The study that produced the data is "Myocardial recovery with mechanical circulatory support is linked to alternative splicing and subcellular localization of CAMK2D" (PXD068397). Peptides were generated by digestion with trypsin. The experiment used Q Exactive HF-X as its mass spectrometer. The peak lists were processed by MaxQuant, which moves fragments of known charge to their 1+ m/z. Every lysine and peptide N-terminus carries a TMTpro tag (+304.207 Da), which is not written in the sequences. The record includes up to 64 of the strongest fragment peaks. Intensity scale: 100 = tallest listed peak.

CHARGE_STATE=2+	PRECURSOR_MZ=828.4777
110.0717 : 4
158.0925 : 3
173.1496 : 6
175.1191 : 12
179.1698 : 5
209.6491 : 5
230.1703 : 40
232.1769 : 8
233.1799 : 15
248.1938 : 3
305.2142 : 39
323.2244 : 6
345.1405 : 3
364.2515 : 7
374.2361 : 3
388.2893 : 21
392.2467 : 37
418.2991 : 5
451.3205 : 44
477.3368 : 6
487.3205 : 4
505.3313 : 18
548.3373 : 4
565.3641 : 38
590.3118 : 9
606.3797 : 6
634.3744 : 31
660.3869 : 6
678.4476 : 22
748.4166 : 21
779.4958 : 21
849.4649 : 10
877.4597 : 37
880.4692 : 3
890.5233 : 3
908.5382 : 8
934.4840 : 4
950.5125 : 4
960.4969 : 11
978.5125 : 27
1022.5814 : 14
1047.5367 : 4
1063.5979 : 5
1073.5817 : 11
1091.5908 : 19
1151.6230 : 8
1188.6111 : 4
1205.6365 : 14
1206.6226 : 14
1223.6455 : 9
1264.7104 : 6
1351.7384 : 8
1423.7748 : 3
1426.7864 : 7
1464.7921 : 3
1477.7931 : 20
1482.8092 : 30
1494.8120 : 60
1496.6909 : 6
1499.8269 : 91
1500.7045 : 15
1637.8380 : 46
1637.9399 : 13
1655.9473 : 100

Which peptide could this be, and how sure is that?
SLENETLNK, probability 0.99

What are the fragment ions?
whole tag 305.2142
int(NET) 345.1405
a1 364.2515
b1 392.2467
y1 451.3205
a2 477.3368
b2-H2O 487.3205
b2 505.3313
y2-NH3 548.3373
y2 565.3641
a3 606.3797
b3 634.3744
y3 678.4476
b4 748.4166
y4 779.4958
a5 849.4649
b5 877.4597
y5-H2O 890.5233
y5 908.5382
a6 950.5125
b6-H2O 960.4969
b6 978.5125
y6 1022.5814
a7 1063.5979
b7-H2O 1073.5817
b7 1091.5908
y7 1151.6230
b8-NH3 1188.6111
b8 1205.6365
y8 1264.7104
p 1655.9473

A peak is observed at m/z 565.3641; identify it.
m/z 565.3641 is assigned as y2, that is, the last 2 residues (NK), charge 1+.

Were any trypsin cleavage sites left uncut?
None.

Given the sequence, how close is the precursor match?
theoretical_mz=828.4766; error=+1.3 ppm.